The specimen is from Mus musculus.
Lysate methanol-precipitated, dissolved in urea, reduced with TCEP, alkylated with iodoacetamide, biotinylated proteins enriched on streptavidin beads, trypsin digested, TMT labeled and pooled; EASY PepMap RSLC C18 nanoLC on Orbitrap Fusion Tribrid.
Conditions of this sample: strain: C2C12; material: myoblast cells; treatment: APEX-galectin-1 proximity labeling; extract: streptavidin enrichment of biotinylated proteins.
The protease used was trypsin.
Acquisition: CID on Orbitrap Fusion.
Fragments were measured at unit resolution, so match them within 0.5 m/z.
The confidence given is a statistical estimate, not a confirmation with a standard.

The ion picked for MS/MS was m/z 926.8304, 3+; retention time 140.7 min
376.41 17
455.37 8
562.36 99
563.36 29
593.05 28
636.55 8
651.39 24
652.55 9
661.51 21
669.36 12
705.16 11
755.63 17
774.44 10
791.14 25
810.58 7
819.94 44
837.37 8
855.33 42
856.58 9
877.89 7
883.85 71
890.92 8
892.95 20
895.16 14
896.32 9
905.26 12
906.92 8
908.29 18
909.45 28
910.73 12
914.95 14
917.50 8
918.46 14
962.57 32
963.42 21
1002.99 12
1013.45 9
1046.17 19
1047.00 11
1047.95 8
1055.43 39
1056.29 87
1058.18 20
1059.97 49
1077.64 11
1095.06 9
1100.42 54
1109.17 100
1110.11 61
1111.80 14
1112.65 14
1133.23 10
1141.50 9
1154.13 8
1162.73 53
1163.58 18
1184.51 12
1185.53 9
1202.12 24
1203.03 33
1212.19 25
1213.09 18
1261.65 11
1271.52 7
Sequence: AGQVVTIWASGAGATHSPPTDLVWK(tmt) (confidence 0.99)
Mods: a TMT 6/10/11-plex tag on K25 | Molecular formula: C124[13C]4H197N32[15N]O36 | Matched intensity: 61% | Backbone bonds with an ion: 17 of 24 | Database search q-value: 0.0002 | Protein's organism: Mus musculus | Neutral mass: 2777.469 Da
Fragment assignments: 1109.17: b23(2+), 562.36: y2, 883.85: y15(2+), 1162.73: y20(2+), 1059.97: b22(2+), 819.94: y13(2+), 855.33: y14(2+) or b8, 1055.43: y18(2+), 962.57: y17(2+), 563.36: y2 13C, 909.45: b9-17, 593.05: y8(2+), 1212.19: y21(2+), 791.14: y12(2+), 1202.12: b24(2+), 651.39: b7-18, 661.51: y3, 376.41: y1, 755.63: y11(2+), 895.16: b19(2+), 669.36: b7, 1002.99: b21(2+), 1184.51: y8, 1261.65: y22(2+), 705.16: y10(2+), 774.44: y4, 652.55: b7-18 13C, 1013.45: b10, 1141.50: b12, 1185.53: y8 13C, 455.37: b5, 810.58: y13-18(2+), 1271.52: y9